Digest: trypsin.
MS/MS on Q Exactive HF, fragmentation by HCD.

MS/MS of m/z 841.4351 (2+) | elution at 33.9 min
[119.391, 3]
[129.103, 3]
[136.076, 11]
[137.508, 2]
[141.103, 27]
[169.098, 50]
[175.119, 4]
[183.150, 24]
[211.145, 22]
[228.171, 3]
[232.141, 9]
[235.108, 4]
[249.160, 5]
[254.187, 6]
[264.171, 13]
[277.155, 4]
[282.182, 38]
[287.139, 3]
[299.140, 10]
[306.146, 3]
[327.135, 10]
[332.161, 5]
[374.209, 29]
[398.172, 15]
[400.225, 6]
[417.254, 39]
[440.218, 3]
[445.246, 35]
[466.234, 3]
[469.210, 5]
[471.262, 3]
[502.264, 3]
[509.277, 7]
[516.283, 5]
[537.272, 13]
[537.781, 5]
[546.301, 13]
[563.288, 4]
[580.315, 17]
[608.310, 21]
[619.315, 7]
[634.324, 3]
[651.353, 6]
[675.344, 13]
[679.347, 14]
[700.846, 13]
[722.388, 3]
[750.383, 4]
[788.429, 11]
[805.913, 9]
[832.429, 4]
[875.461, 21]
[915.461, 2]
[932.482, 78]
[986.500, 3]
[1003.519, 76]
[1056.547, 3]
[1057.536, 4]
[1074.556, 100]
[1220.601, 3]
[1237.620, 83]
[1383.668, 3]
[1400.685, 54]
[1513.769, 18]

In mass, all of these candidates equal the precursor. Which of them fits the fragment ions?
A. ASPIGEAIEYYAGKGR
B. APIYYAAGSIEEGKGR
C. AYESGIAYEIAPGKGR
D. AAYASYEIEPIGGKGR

Candidate B, APIYYAAGSIEEGKGR. How many b and y ions match? 6 for A, 24 for B, 5 for C and 5 for D.

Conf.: secure, 99%
Identified fragments: Y immonium = 136.076, a2 = 141.103, b2 = 169.098, y1 = 175.119, int(PI-CO) = 183.150, int(PI) = 211.145, y2 = 232.141, int(YA) = 235.108, int(IY-CO) = 249.160, a3 = 254.187, b3-H2O = 264.171, int(IY) = 277.155, b3 = 282.182, int(YY-CO) = 299.140, int(YAA) = 306.146, int(YY) = 327.135, int(PIY) = 374.209, int(YYA) = 398.172, y4 = 417.254, int(IYY) = 440.218, b4 = 445.246, int(YYAA) = 469.210, y10++ = 502.264, int(PIYY) = 537.272, y11++ = 537.781, y5 = 546.301, a5 = 580.315, b5 = 608.310, y12++ = 619.315, a6 = 651.353, y6 = 675.344, b6 = 679.347, y13++ = 700.846, a7 = 722.388, b7 = 750.383, y7 = 788.429, y15++ = 805.913, precursor-H2O++ = 832.429, y8 = 875.461, y9-NH3 = 915.461, y9 = 932.482, y10-NH3 = 986.500, y10 = 1003.519, y11-H2O = 1056.547, y11-NH3 = 1057.536, y11 = 1074.556, y12-NH3 = 1220.601, y12 = 1237.620, y13-NH3 = 1383.668, y13 = 1400.685, y14 = 1513.769